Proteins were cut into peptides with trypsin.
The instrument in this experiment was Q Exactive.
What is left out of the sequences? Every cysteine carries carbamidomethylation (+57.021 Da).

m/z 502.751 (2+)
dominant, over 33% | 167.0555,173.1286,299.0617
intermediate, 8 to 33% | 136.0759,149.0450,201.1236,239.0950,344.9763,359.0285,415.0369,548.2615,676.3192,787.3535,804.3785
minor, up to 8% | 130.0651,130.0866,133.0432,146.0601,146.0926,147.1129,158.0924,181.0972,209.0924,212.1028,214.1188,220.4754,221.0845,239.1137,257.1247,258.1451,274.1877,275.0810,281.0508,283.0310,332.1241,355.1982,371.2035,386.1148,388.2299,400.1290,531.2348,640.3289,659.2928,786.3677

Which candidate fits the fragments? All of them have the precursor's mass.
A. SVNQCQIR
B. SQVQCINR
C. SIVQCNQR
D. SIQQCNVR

(D)
Ion matches (b and y): 0 for A, 0 for B, 2 for C and 6 for D.

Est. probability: 99%
Ions assigned:
immonium C(cam)	133.0432
y1-NH3	158.0924
a2	173.1286
b2	201.1236
y2	274.1877
y3-NH3	371.2035
y3	388.2299
y4-NH3	531.2348
y4	548.2615
y5-NH3	659.2928
y5	676.3192
y6-NH3	787.3535
y6	804.3785